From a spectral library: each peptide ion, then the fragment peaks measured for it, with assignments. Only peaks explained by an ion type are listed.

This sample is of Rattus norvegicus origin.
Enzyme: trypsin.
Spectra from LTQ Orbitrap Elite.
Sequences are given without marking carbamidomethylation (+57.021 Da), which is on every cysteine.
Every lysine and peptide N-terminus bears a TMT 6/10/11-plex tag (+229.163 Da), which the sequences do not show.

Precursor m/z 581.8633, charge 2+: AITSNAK
(230.170) 100 = intact tag; (273.212) 18 = a1; (301.207) 50 = b1; (376.276) 24 = y1; (386.296) 11 = a2;
(414.291) 22 = b2; (447.312) 10 = y2; (515.340) 10 = b3; (561.357) 8 = y3; (572.853) 6 = p-H2O++;
(602.371) 6 = b4; (648.389) 18 = y4; (716.415) 10 = b5; (749.436) 27 = y5; (787.454) 7 = b6;
(862.518) 15 = y6
Match confidence: 99%

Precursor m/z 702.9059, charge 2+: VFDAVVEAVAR
(120.081) 38 = immonium F; (175.119) 100 = y1; (301.245) 34 = a1; (329.240) 38 = b1; (416.264) 33 = y4;
(591.342) 44 = b3; (662.381) 42 = b4; (761.449) 36 = b5; (814.491) 47 = y8; (989.568) 32 = b7;
(1060.619) 37 = b8; (1076.595) 54 = y10
Match confidence: 99%